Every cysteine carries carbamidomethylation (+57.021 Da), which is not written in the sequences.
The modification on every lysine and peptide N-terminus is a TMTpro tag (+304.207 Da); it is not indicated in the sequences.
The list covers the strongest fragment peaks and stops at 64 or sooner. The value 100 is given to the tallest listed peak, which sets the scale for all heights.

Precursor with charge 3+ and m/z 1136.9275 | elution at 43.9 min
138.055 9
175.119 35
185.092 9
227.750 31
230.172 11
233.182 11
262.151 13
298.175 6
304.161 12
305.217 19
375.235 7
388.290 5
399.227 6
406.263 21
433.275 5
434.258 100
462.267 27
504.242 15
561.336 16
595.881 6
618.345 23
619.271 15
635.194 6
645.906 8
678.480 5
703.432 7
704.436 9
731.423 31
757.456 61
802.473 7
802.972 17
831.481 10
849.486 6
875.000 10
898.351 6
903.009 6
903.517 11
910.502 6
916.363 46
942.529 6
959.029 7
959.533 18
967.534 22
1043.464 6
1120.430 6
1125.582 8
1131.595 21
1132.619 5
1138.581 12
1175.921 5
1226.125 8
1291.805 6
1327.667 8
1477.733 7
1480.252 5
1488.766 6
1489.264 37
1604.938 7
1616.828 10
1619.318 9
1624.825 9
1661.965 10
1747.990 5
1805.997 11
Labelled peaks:
175.12 → y1
262.15 → y2
375.24 → y3
462.27 → y4
561.34 → y5
757.46 → y7
645.91 → y9++
802.47 → y12++
1747.99 → y14
903.01 → y15++
434.26 → b1
618.35 → b3
731.42 → b4
1131.60 → b8
942.53 → b6-H2O
406.26 → a1
703.43 → a4
185.09 → internal PS
298.18 → internal PSI
399.23 → internal PSIT
305.22 → cleaved tag
903.52 → y15++ isotope
What it could be:
  EPSITQGNTEDQGSGPSETKPVVSISR (prob. 99%)
Molecular formula: C131[13C]14H240N36[15N]4O53; Calculated monoisotopic mass: 3407.7666 Da; Share of listed intensity explained: 49%; Bonds covered: 14 of 26; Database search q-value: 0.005; Taxon: Homo sapiens; Measured neutral mass: 3407.761 Da; Order taken from the database: P2-S3, T5-N8, T9-Q12, S14-G15, P16-E18, T19-K20, P21-V22

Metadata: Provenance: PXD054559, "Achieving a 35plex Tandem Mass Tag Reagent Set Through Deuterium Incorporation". Taxonomy: Homo sapiens. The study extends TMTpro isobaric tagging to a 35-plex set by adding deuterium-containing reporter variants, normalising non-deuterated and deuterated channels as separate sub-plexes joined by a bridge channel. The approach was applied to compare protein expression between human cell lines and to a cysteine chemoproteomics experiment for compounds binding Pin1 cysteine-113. Sample conditions: material: cells. The protein sample was treated with trypsin for digestion. The experiment used HCD for fragmentation.